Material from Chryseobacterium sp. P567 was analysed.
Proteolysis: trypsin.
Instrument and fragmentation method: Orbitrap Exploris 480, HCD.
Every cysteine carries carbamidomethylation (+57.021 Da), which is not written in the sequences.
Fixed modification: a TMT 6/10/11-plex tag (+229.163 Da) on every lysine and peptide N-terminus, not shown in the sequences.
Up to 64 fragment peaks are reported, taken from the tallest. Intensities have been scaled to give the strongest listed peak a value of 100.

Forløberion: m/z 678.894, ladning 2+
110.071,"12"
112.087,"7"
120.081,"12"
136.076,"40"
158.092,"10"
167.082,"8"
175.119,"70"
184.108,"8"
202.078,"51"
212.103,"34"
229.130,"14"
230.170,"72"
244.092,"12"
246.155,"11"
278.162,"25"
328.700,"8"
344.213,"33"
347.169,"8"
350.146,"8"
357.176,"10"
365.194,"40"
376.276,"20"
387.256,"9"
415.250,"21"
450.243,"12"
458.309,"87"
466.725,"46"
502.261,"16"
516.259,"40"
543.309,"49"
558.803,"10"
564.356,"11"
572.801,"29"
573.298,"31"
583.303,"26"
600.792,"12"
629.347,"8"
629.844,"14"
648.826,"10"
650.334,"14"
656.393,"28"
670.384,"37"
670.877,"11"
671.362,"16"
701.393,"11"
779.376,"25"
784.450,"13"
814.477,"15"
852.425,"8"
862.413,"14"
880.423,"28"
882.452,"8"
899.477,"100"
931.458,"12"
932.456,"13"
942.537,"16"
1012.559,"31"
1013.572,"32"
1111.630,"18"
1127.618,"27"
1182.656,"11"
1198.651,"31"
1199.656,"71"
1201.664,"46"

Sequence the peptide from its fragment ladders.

The precursor ion (m/z 678.894, charge 2+) has a neutral mass of 1355.773 Da.

y ladder from the C-terminus, baseline water + proton = 19.018:
y1 175.119: +156.101 = R
y2 246.155: +71.036 = A
y4 458.309: +212.154 = a gap that may be L/I + V (this step gives no order)
y6 701.393: +243.084 = a gap that may be D + Q, or E + N, or G + W (this step gives no order)
y7 814.477: +113.084 = L/I
y8 942.537: +128.060 = Q
y9 1013.572: +71.035 = A
Spacing between the final y ion and MH+: 343.21 = N with the terminal +229.16

Reading from the N-terminal end, the b series starts at a proton (1.007):
b1 344.213: +343.206 = N with the terminal +229.16
b2 415.250: +71.037 = A
b3 543.309: +128.059 = Q
b4 656.393: +113.084 = L/I
b5 784.450: +128.057 = Q
b6 899.477: +115.027 = D
b7 1012.559: +113.082 = L/I
b8 1111.630: +99.071 = V
b9 1182.656: +71.026 = A
The whole peptide (MH+ - H2O) lies 156.11 above the last b ion, matching R

The peptide matched here is NAQLQDLVAR; its mass is calculated as 1355.772 Da. Telling L from I takes more than these masses.

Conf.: confident
Identified fragments: 175.119 y1 | 246.155 y2 | 458.309 y4 | 701.393 y6 | 814.477 y7 | 942.537 y8 | 1013.572 y9 | 344.213 b1 | 415.250 b2 | 543.309 b3 | 656.393 b4 | 784.450 b5 | 899.477 b6 | 1012.559 b7 | 1111.630 b8 | 1182.656 b9 | 158.092 y1-NH3 | 229.130 y2-NH3 | 278.162 y5-H2O^2+ | 882.452 b6-NH3 | 387.256 a2 | 670.384 parent-NH3^2+ | 244.092 internal QD | 357.176 internal LQD | 112.087 immonium R-NH3 | 230.170 cleaved tag